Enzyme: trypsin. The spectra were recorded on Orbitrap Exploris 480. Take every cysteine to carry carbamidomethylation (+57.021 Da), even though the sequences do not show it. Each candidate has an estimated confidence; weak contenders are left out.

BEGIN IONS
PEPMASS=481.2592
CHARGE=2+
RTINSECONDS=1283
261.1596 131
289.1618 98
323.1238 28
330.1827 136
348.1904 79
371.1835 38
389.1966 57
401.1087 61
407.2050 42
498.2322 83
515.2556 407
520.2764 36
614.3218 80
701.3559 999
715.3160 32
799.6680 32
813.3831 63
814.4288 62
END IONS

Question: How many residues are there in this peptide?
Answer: Length: 8 residues.

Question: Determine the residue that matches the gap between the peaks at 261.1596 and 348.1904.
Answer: gap=87.0308; residue=serine (S); residue mass=87.0320

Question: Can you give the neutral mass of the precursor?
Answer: 960.504 Da = 2 × (m/z − 1.00728).

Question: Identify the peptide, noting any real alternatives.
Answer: FISVPENR (0.99)

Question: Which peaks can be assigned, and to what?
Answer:
  289.1618 y2
  515.2556 y4
  614.3218 y5
  701.3559 y6
  814.4288 y7
  261.1596 b2
  348.1904 b3
  498.2322 y4-NH3
  330.1827 b3-H2O

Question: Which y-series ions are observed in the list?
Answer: y2, y4, y5, y6 and y7.

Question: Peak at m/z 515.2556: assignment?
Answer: m/z 515.2556 corresponds to y4, i.e. the last 4 residues (PENR), charge 1+.

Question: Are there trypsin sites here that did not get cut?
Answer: No, none.